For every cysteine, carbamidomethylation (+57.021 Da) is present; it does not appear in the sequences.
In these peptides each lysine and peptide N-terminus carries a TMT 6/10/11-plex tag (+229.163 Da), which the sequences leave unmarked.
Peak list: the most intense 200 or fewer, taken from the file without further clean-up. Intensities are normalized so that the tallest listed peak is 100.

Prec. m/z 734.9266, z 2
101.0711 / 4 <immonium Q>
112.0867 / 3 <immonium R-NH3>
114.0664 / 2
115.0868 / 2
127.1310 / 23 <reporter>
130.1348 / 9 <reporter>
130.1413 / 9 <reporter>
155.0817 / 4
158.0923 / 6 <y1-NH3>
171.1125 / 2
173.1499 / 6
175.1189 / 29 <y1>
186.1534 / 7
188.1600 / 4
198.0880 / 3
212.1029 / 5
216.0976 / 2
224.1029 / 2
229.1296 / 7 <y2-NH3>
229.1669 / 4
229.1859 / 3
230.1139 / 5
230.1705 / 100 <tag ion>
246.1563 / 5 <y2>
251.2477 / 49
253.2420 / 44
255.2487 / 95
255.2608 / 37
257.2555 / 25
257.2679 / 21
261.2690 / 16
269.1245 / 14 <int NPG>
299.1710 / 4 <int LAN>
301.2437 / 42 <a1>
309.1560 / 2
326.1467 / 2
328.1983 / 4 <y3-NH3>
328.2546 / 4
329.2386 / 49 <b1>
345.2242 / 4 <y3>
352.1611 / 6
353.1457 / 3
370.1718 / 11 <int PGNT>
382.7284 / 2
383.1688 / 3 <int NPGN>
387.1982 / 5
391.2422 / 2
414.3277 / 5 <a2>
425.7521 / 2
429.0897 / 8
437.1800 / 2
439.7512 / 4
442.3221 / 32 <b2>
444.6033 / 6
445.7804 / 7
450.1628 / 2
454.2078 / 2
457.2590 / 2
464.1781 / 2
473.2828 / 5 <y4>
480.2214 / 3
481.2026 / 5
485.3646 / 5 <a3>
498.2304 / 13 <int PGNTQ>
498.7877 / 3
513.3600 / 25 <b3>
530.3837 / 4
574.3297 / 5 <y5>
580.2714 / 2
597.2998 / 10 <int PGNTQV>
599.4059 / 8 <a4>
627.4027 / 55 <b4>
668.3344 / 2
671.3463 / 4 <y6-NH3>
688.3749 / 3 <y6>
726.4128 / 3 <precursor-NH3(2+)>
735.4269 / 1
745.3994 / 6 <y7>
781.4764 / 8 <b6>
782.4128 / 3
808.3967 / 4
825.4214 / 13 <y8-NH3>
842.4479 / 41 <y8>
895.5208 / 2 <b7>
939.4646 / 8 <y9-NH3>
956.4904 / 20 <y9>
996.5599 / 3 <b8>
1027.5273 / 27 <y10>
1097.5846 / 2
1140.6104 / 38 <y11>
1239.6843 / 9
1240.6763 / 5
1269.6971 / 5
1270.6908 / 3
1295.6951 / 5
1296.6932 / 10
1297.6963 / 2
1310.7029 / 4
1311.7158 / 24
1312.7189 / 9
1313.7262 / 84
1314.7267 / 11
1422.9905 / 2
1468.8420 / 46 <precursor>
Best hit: VLANPGNTQVAR
Estimated confidence: confident
Not ruled out: none
Modified residues: only the fixed ones
Elemental formula: C60[13C]4H110N19[15N]O19
Theoretical neutral mass: 1467.8361 Da
Precursor mass error: +1.8 ppm
Organism: Cyprinodon variegatus
Measured neutral mass: 1467.839 Da

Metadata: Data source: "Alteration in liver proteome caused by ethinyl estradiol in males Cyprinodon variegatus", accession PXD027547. The biological source of the sample is Cyprinodon variegatus. Experimental condition: run type: fraction series; material: liver; sex: male; TMT mix: 5 ethinyl estradiol 100 ng/L pools and 5 solvent control (DMSO) pools; time: 7 days exposure. The protease here was trypsin. Note that the instrument was LTQ Orbitrap Elite.